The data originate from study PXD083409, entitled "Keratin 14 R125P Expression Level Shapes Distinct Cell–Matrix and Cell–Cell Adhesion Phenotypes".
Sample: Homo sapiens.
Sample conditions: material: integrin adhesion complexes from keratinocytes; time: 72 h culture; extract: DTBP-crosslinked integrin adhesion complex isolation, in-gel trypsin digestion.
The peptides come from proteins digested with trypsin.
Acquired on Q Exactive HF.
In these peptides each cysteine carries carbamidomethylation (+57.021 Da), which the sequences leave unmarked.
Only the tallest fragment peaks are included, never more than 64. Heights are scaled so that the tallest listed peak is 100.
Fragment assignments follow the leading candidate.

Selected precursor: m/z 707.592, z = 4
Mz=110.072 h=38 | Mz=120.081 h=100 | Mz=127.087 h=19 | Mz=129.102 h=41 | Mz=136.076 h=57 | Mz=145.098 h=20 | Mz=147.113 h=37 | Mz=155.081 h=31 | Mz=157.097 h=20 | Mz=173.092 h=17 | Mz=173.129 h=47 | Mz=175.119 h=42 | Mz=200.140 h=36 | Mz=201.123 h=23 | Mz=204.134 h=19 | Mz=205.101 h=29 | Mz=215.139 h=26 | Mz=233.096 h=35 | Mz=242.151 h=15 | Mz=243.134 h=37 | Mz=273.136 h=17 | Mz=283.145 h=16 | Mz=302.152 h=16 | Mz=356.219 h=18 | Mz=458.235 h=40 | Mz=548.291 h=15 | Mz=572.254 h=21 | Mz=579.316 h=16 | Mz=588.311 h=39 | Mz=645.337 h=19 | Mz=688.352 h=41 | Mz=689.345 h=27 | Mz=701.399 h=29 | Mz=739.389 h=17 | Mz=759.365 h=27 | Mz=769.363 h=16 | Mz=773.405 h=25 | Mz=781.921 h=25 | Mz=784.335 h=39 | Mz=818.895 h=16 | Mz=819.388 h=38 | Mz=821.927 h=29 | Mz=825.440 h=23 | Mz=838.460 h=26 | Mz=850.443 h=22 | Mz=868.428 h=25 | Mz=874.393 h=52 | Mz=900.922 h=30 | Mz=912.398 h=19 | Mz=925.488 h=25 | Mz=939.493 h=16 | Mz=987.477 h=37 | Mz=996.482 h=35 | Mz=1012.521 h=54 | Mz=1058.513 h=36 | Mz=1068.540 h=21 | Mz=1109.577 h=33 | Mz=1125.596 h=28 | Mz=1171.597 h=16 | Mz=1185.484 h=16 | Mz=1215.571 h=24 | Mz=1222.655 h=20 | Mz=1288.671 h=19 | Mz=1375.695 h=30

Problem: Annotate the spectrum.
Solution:
y1 +R: 175.12
y5: 588.31
y6 +I: 701.40
y7 +H: 838.46
y8 +S: 925.49
y9 +S: 1012.52
y10 +L: 1125.60
y11 +Y: 1288.67
y12 +S: 1375.70
y12++: 688.35
y14++ +GL: 773.41
y15++ +P: 821.93
y15+++: 548.29
y16++ +G: 850.44
b4: 572.25
b6 +PD: 784.34
b7 +Q: 912.40
b10 +TDG: 1185.48
a2: 273.14
Imm-H: 110.07
Imm-Y: 136.08

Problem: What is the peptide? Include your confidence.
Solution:
1. NWRDPDQTDGPGLSYLSSHIANVER (very high)

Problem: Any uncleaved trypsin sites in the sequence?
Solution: 1 skipped, after R3.

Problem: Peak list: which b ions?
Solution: b4, b6, b7 and b10.

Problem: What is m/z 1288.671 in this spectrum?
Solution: Peak m/z 1288.671 -> y11: the last 11 residues (YLSSHIANVER), charge 1+.